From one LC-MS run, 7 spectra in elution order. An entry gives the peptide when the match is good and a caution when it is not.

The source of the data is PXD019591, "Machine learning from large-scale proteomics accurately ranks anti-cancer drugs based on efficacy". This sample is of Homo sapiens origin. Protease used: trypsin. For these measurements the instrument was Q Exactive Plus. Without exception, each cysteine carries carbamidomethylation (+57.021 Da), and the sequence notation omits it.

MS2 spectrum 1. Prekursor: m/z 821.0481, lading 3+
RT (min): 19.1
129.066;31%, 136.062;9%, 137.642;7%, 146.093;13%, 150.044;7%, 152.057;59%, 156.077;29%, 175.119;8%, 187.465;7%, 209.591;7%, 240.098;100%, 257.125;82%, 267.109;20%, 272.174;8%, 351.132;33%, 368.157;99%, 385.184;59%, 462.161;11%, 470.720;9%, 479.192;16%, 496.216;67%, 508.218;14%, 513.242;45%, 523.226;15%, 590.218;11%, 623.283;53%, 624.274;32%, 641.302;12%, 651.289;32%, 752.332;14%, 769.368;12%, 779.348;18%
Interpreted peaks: b2-17 240.098, b3-17 368.157, b2 257.125, b4-17 496.216, b3 385.184, b4 513.242, b5-17 624.274, b6-17 752.332, b5 641.302, b6 769.368, y1 175.119
Possible peptides:
* QQQQQQQQQQQQQQY[+79.9663]HIR, moderate, 65%
Measured neutral mass: 2460.122 Da

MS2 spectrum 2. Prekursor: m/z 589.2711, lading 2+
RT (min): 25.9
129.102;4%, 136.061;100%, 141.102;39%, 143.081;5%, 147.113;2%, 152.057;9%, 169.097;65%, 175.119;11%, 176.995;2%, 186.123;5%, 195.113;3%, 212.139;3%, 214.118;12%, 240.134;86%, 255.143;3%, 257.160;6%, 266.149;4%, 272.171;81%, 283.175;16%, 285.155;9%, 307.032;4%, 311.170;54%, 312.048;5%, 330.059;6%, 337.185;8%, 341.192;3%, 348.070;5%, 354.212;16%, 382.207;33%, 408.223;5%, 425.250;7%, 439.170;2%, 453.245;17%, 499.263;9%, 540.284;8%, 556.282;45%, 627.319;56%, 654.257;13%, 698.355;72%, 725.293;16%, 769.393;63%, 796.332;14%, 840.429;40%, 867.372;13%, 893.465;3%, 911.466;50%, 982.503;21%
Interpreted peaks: b3 240.134, y2 272.171, y8-98 698.355, b2 169.097, y9-98 769.393, y7-98 627.319, b4 311.170, y11-98 911.466, y6-98 556.282, y10-98 840.429, a2 141.102, b5 382.207, y12-98 982.503, b6 453.245, a5 354.212, a4 283.175, y7 725.293, y8 796.332, y9 867.372, y6 654.257, int AAA 214.118, y1 175.119, int AAAA 285.155, y5-98 499.263, p-98^2 540.284, a6 425.250, int AA 143.081, a3 212.139, y3-98 341.192, y2-17 255.143, y3 439.170
Possible peptides:
* PAAAAAAGSAS[+79.9663]PR, very strong, 98%
Modified residues: phosphorylation on S11
Error: -1.0 ppm
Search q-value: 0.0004
Measured neutral mass: 1176.528 Da

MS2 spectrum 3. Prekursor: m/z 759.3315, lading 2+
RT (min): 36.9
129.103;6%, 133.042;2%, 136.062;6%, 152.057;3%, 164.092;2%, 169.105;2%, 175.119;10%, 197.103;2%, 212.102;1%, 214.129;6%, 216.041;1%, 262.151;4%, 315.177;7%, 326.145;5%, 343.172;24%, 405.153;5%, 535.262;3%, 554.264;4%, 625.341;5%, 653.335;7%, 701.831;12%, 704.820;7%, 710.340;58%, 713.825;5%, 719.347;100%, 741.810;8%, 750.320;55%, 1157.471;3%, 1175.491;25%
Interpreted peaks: p-98^2 710.340, p-18^2 750.320, y9 1175.491, b3 343.172, y1 175.119, b6 653.335, a3 315.177, b2 214.129, b3-17 326.145, a6 625.341, y3-17 405.153, y2 262.151, b5 554.264, y9-18 1157.471, y4 535.262, b2-17 197.103, immonium C(cam) 133.042, immonium Y(ph) 216.041, int PN 212.102
Possible peptides:
* RGEPNVSY[+79.9663]ICSR, moderate, 70%
* RGEPNVS[+79.9663]YICSR, very weak, 25%
Measured neutral mass: 1516.648 Da

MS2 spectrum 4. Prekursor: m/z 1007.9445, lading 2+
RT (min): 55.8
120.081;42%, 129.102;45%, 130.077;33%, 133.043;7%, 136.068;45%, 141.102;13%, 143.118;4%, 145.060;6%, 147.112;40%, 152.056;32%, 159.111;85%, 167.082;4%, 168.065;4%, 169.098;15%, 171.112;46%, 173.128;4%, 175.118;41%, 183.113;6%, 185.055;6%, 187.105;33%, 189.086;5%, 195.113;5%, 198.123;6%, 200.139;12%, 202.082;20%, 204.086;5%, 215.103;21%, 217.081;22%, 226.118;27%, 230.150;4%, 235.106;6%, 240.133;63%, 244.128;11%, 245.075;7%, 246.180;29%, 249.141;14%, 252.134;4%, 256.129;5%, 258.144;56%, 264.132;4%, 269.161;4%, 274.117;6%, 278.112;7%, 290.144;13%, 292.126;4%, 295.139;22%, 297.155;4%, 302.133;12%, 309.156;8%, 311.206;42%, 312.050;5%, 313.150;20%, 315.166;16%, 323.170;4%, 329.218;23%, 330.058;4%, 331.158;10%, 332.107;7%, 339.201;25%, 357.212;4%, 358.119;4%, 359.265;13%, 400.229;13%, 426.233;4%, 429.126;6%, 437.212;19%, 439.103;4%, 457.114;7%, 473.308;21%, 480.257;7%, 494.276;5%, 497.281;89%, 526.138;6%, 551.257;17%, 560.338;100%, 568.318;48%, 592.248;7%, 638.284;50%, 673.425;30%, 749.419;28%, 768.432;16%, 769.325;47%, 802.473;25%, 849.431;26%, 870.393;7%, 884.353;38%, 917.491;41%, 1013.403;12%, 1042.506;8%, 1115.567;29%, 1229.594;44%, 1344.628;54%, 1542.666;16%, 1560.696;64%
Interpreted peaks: y5 560.338, y14-98 1560.696, b3-18 240.133, b3 258.144, y12-98 1344.628, b2 171.112, y1-18 129.102, y11-98 1229.594, y8 917.491, y1 147.112, y6 673.425, y2 246.180, y10-98 1115.567, int GSV-18 226.118, b4-18 339.201, y7 802.473, a4 329.218, y4 473.308, int ISN 315.166, y3 359.265, int GSV 244.128, int GSVS 331.158, int SED 332.107, b5-18 426.233, int ISN-18 297.155, b4 357.212, a2 143.118, a3 230.150
Possible peptides:
* IGSVSEDNS[+79.9663]EDEISNLVK, very strong, 99%
Modified residues: phosphorylation on S9
Error: -1.8 ppm
Measured neutral mass: 2013.874 Da

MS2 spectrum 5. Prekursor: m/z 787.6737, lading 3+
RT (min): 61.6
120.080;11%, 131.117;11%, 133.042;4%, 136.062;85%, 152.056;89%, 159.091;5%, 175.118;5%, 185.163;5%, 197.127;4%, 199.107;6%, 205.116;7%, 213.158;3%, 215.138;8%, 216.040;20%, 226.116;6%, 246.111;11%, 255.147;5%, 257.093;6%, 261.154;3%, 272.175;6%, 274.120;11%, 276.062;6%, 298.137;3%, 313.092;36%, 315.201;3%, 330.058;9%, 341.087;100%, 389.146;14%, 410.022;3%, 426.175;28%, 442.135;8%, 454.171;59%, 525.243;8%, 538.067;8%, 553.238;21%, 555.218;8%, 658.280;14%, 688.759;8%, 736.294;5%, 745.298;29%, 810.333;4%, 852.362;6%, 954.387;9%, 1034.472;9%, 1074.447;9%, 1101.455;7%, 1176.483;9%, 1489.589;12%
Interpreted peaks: b14^2 745.298, immonium Y(ph) 216.040, b3 389.146, y5 658.280, b14 1489.589, immonium F 120.080, b2 274.120, y2 205.116, b16^2 852.362, b14-18^2 736.294, immonium C(cam) 133.042
Possible peptides:
* LCDFGSASHVADNDITPY[+79.9663]LVS, strong, 85%
Modified residues: phosphorylation on Y18
Error: -1.7 ppm
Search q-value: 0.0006
Measured neutral mass: 2359.999 Da

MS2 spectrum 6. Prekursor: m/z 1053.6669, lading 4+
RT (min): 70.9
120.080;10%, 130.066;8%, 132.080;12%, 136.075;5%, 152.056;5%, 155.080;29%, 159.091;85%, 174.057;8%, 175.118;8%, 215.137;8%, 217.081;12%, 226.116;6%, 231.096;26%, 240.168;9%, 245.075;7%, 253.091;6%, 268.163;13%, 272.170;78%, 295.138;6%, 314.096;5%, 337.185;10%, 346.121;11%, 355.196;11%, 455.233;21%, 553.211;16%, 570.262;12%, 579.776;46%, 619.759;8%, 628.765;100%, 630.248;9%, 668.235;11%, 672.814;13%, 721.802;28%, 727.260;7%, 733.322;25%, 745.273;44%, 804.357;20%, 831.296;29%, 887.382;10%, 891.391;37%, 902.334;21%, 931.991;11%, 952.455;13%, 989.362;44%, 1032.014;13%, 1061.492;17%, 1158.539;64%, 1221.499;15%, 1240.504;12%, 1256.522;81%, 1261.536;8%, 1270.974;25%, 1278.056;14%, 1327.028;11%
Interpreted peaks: y11^2 628.765, immonium W 159.091, y11 1256.522, y2 272.170, y11-98 1158.539, y11-98^2 579.776, b6 745.273, y8 989.362, y8-98 891.391, int PG 155.080, y6 831.296, y12^2 721.802, y6-98 733.322, y7 902.334, y4-98 455.233, y7-98 804.357, y10-98 1061.492, y4 553.211, int PGL 268.163, y12-98^2 672.814, y5-98 570.262, b2 217.081, y5 668.235, int PGLS 355.196, immonium F 120.080, b5 630.248, y11-18^2 619.759, y1 175.118, b12^2 727.260, int DE 245.075, int HD 253.091, immonium Y 136.075
Possible peptides:
* DTFEHDPSES[+79.9663]IDEFNKSSATS[+79.9663]GDIWPGLSAYDNS[+79.9663]PR, very weak, 10%
* DTFEHDPSES[+79.9663]IDEFNKSS[+79.9663]ATSGDIWPGLSAYDNS[+79.9663]PR, very weak, 10%
* DTFEHDPSES[+79.9663]IDEFNKS[+79.9663]SATSGDIWPGLSAYDNS[+79.9663]PR, very weak, 10%
* DTFEHDPS[+79.9663]ESIDEFNKSSATS[+79.9663]GDIWPGLSAYDNS[+79.9663]PR, very weak, 10%
Measured neutral mass: 4210.638 Da

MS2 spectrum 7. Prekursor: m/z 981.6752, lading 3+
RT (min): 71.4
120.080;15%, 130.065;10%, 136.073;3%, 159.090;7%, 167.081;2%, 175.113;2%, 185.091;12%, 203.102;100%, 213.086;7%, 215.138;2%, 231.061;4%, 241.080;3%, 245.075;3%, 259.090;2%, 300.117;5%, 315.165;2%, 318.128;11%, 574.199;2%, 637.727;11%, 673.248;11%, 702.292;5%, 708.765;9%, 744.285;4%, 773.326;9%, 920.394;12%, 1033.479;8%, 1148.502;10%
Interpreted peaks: y2 203.102, immonium F 120.080, b8 920.394, y2-18 185.091, y3 318.128, b10 1148.502, b7 773.326, b9 1033.479, int DP 213.086, immonium W 159.090, y3-18 300.117, b6 702.292, int DD 231.061, int DE 245.075, int EE-18 241.080, b3 315.165, int EE 259.090
Possible peptides:
* AKDEEEAFLDWS[+79.9663]DDDDDDDDGFDPS, strong, 90%
Modified residues: phosphorylation on S12
Error: -1.7 ppm
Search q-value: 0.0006
Measured neutral mass: 2942.004 Da